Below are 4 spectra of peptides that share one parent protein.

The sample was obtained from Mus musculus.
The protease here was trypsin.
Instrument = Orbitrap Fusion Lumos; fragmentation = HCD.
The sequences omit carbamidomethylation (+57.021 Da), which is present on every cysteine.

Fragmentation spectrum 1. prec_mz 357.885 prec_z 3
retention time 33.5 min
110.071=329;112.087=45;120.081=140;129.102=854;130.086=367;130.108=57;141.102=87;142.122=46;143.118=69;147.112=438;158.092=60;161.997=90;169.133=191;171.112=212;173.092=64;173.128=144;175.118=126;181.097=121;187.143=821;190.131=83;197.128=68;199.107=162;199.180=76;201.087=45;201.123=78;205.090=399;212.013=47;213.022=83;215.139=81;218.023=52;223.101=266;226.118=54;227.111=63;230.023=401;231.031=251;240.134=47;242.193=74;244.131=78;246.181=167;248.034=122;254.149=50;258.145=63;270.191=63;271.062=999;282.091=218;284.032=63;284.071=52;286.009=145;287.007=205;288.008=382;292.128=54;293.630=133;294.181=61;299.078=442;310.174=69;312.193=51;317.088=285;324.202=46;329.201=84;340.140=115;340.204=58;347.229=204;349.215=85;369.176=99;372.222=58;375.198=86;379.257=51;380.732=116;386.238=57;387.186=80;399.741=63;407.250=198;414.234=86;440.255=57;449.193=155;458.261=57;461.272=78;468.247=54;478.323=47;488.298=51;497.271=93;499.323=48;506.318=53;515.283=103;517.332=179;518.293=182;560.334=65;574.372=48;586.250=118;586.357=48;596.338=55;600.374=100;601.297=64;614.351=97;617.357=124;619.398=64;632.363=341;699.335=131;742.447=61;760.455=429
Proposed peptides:
- PTIKDGLTVK [very high, 99%]
Peak annotations: 129.10 y1-H2O+, 130.09 y1-NH3+, 147.11 y1+, 171.11 a2+, 181.10 b2-H2O+, 199.11 b2+, 246.18 y2+, 294.18 b3-H2O+, 312.19 b3+, 347.23 y3+, 372.22 y7-NH3++, 380.73 y7++, 387.19 DGLT internal, 414.23 IKDG internal, 458.26 TIKD internal, 499.32 y5-H2O+, 517.33 y5+, 614.35 y6-H2O+, 632.36 y6+, 742.45 y7-H2O+, 760.46 y7+

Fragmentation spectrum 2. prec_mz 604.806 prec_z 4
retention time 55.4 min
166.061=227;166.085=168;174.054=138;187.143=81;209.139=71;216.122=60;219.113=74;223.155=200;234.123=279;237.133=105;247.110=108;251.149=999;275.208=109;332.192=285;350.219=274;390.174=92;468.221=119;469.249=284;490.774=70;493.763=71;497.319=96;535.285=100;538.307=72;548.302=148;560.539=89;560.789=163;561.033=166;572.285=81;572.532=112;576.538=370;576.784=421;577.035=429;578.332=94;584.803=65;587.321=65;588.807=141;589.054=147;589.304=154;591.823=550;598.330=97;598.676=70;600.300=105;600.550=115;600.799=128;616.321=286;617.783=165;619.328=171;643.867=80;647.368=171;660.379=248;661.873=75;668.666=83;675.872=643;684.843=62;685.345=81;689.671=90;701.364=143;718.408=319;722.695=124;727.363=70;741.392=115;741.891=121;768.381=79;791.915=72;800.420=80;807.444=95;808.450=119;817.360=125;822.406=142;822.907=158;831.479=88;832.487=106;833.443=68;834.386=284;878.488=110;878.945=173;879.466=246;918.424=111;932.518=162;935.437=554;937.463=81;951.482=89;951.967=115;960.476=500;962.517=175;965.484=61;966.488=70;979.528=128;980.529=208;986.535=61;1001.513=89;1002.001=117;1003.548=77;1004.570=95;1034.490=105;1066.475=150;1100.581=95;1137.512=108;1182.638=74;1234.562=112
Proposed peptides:
- LHVM(ox)YIGRPVPAMTW(diox)FHGQK [high, 90%]
Peak annotations: 209.14 HV-CO internal, 223.16 a2+, 237.13 HV internal, 247.11 VM(ox) internal, 251.15 b2+, 332.19 y3+, 350.22 b3+, 468.22 y7++, 469.25 y4+, 493.76 b8++, 576.54 y19++++, 576.78 y19++++ isotope, 577.04 y19++++ 2nd isotope, 588.81 prec-CH4SO++++, 589.05 prec-CH4SO++++ isotope, 589.30 prec-CH4SO++++ 2nd isotope, 591.82 b10++, 600.30 prec-H2O++++, 600.55 prec-NH3++++, 600.80 prec-NH3++++ isotope, 616.32 y5+, 617.78 y10++, 675.87 b12++, 689.67 y17+++, 722.70 y18+++, 741.39 b13++, 741.89 b13++ isotope, 768.38 y19+++, 791.92 b14++, 817.36 y6-NH3+, 822.41 y14++, 822.91 y14++ isotope, 834.39 y6+, 878.95 y15++, 918.42 y7-NH3+, 935.44 y7+, 951.48 y16-H2O++, 951.97 y16-NH3++, 960.48 y16++, 965.48 b16-H2O++, 986.54 b8+, 1034.49 b17-NH3++, 1066.48 y8+, 1137.51 y9+, 1182.64 b10+, 1234.56 y10+

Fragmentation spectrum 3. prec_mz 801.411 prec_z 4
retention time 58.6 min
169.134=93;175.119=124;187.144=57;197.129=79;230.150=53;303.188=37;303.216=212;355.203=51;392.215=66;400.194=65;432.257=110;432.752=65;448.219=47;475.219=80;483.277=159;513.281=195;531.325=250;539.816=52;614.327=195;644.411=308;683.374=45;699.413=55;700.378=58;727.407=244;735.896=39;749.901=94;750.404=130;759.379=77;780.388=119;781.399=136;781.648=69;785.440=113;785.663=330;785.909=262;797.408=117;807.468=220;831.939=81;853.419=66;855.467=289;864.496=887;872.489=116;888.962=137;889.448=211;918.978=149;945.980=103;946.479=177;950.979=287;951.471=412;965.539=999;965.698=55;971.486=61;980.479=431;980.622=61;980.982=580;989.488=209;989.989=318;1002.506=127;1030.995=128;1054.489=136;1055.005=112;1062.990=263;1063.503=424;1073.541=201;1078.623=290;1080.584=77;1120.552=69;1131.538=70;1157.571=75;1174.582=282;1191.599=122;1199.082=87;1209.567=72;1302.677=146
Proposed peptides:
- RNEITLQW(diox)TKPVYDGGSM(ox)ITGYIVEKR [high, 90%]
Peak annotations: 169.13 PV-CO internal, 175.12 y1+, 197.13 PV internal, 230.15 TK internal, 303.22 y2+, 355.20 b6-H2O++, 400.19 b3+, 432.26 y3+, 432.75 y7++, 448.22 W(diox)TK internal, 475.22 PVYD internal, 483.28 y8++, 513.28 b4+, 531.33 y4+, 539.82 y9++, 614.33 b5+, 644.41 y5+, 699.41 a6+, 700.38 b11++, 727.41 b6+, 749.90 b12++, 750.40 b12++ isotope, 780.39 b20+++, 807.47 y6+, 855.47 b7+, 864.50 y7+, 888.96 b14++, 918.98 y17-CH4SO++, 945.98 b16++, 946.48 b16++ isotope, 950.98 y17++, 965.54 y8+, 980.48 b17-H2O++, 980.98 b17-NH3++, 989.49 b17++, 989.99 b17++ isotope, 1054.49 b18-NH3++, 1062.99 b18++, 1073.54 b8+, 1078.62 y9+, 1157.57 b9-NH3+, 1174.58 b9+, 1302.68 b10+

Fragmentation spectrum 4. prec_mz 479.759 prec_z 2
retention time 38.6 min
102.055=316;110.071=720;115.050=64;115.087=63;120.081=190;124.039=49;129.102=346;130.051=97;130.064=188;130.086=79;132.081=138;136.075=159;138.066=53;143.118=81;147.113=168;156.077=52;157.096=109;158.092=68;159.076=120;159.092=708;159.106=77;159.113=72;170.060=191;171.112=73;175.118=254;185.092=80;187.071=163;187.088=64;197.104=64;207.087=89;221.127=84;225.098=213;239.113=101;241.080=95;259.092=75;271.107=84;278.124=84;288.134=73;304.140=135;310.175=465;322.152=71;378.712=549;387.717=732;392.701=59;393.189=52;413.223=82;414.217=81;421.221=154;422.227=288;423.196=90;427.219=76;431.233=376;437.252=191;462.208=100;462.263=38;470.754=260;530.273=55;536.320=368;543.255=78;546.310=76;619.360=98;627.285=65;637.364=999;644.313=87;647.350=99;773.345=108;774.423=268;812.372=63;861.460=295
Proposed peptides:
- PSHTVYVR [very high, 99%]
Peak annotations: 110.07 H immonium, 136.08 Y immonium, 157.10 a2+, 158.09 y1-NH3+, 175.12 y1+, 185.09 b2+, 197.10 SH-CO internal, 207.09 SH-H2O internal, 225.10 SH internal, 239.11 HT internal, 304.14 b3-H2O+, 322.15 b3+, 378.71 y6-H2O++, 387.72 y6++, 392.70 b7++, 422.23 y7-H2O++, 423.20 b4+, 431.23 y7++, 437.25 y3+, 470.75 prec-H2O++, 536.32 y4+, 619.36 y5-H2O+, 637.36 y5+, 774.42 y6+, 861.46 y7+

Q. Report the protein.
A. Titin (Ttn, A2ASS6).